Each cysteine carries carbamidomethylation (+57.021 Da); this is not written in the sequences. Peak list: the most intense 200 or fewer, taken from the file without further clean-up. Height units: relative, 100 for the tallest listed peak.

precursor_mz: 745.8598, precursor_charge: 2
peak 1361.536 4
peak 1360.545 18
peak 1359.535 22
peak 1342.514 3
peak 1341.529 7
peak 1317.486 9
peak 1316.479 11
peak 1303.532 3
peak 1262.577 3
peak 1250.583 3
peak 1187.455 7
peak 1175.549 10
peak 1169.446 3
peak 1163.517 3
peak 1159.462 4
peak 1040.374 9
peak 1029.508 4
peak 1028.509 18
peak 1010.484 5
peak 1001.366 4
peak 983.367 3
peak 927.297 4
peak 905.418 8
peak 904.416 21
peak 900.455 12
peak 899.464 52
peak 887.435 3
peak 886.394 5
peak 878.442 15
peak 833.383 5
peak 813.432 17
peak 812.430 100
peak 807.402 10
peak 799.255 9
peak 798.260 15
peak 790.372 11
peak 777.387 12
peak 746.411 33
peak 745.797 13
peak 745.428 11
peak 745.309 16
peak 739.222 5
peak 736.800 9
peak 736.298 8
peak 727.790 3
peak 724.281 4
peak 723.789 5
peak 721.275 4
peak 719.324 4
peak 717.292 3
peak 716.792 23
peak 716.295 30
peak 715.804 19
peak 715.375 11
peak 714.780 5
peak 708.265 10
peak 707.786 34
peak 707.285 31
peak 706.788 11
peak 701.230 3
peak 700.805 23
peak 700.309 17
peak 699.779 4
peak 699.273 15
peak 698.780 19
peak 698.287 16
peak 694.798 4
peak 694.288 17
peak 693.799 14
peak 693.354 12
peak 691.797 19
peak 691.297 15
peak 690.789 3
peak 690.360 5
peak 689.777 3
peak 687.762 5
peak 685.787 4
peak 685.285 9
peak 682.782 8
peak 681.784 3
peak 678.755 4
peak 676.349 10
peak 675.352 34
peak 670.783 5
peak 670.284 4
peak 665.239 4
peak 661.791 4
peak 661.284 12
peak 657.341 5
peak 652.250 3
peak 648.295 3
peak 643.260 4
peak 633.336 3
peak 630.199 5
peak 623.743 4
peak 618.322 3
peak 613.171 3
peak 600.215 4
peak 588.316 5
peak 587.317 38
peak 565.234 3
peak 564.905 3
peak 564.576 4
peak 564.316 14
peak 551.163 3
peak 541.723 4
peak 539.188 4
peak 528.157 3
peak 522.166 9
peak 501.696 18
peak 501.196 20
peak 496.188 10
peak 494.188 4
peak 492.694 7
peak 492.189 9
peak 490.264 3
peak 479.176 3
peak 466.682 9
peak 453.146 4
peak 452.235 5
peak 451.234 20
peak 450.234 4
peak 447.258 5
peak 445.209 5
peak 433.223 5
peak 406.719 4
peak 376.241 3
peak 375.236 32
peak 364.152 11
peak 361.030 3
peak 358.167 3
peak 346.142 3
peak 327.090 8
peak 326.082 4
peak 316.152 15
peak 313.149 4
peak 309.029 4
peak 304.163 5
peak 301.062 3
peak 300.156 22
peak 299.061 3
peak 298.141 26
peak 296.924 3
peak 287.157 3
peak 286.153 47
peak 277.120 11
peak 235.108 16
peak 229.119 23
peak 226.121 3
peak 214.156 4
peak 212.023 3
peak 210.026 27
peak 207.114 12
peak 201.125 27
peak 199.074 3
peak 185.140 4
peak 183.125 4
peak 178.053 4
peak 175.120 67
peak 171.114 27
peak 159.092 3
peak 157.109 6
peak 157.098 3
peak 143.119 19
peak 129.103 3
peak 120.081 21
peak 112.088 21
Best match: DLSFESPGAPN[+0.9840]SLR [0.98]
Modifications: deamidation on N11
Formula: C64H99N17O24
Monoisotopic mass: 1489.7049 Da
Mass error: +0.1 ppm
Bonds covered: 10 of 13
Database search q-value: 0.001
Precursor neutral mass: 1489.705 Da
Residues whose order the peaks leave open: D1-L2, G8-A9, S12-L13
Fragment assignments: 812.430 is y8 | 175.120 is y1 | 899.464 is y9 | 587.317 is y5 | 375.236 is y3 | 201.125 is a2 | 298.141 is b3-18 | 229.119 is b2 | 120.081 is imm. F | 112.088 is imm. R-17 | 904.416 is b9 | 1028.509 is y10 | 813.432 is y8 iso1 | 316.152 is b3 | 661.284 is b6-18 | 364.152 is int. SFE | 715.375 is y7 | 905.418 is b9 iso1 | 157.109 is y1-18 | 445.209 is b4-18 | 588.316 is y5 iso1 | 886.394 is b9-18 | 406.719 is y8^2+ | 450.234 is y9^2+ | 1029.508 is y10 iso1 | 490.264 is y4 | 226.121 is int. PGA | 376.241 is y3 iso1 | 346.142 is int. SFE-18

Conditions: The sample was digested using trypsin. The data come from Q Exactive.